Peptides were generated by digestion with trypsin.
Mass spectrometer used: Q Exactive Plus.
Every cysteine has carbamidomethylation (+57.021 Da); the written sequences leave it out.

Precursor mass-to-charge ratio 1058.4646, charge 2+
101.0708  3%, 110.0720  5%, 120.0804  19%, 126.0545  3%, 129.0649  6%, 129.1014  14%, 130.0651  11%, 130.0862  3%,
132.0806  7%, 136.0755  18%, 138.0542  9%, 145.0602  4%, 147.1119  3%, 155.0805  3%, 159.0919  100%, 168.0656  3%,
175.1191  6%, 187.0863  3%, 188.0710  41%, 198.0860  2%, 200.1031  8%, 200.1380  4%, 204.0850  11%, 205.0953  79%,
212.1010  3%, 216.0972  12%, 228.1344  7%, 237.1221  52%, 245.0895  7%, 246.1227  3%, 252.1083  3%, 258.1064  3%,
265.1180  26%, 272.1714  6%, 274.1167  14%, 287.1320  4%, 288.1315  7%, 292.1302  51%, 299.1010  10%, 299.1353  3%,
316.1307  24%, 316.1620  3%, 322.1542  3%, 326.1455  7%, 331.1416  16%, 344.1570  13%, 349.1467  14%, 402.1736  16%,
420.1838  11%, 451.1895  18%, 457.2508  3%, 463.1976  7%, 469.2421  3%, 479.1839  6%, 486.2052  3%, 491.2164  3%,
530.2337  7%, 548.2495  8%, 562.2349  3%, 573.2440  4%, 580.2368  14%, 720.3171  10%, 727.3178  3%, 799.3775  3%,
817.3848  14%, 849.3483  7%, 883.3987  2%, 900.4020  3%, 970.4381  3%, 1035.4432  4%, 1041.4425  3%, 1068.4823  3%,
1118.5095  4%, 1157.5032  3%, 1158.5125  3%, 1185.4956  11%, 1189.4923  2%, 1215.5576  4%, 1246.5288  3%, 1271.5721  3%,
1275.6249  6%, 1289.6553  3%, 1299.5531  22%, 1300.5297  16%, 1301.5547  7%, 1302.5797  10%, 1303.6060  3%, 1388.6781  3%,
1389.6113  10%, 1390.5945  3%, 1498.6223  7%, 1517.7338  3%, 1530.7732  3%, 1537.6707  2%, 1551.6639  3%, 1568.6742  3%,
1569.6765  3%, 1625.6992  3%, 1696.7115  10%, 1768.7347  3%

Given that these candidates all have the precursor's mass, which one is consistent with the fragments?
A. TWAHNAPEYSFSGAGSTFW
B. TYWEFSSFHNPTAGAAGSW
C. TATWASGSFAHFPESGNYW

Candidate B. A count of matched b and y ions gives 3 for A, 21 for B and 2 for C.

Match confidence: 0.99
Fragment annotation:
m/z 205.0953: y1
m/z 292.1302: y2
m/z 349.1467: y3
m/z 420.1838: y4
m/z 491.2164: y5
m/z 548.2495: y6
m/z 720.3171: y8
m/z 817.3848: y9
m/z 1068.4823: y11
m/z 1215.5576: y12
m/z 1302.5797: y13
m/z 1389.6113: y14
m/z 265.1180: b2
m/z 451.1895: b3
m/z 580.2368: b4
m/z 727.3178: b5
m/z 1185.4956: b9
m/z 1299.5531: b10
m/z 1568.6742: b13
m/z 1625.6992: b14
m/z 1696.7115: b15
m/z 187.0863: y1-H2O
m/z 274.1167: y2-H2O
m/z 331.1416: y3-H2O
m/z 402.1736: y4-H2O
m/z 530.2337: y6-H2O
m/z 799.3775: y9-H2O
m/z 562.2349: b4-H2O
m/z 1551.6639: b13-NH3
m/z 237.1221: a2
m/z 1157.5032: a9
m/z 101.0708: internal AG-CO
m/z 129.0649: internal AG
m/z 145.0602: internal GS
m/z 198.0860: internal AGS-H2O
m/z 200.1031: internal AGA
m/z 212.1010: internal NP
m/z 216.0972: internal AGS
m/z 252.1083: internal HN
m/z 287.1320: internal AAGS
m/z 288.1315: internal WE-CO
m/z 316.1307: internal WE
m/z 463.1976: internal WEF
m/z 469.2421: internal PTAGAA
m/z 486.2052: internal SFHN
m/z 110.0720: imm. H
m/z 120.0804: imm. F
m/z 136.0755: imm. Y
m/z 159.0919: imm. W
m/z 1158.5125: a9 isotope
m/z 1569.6765: b13 isotope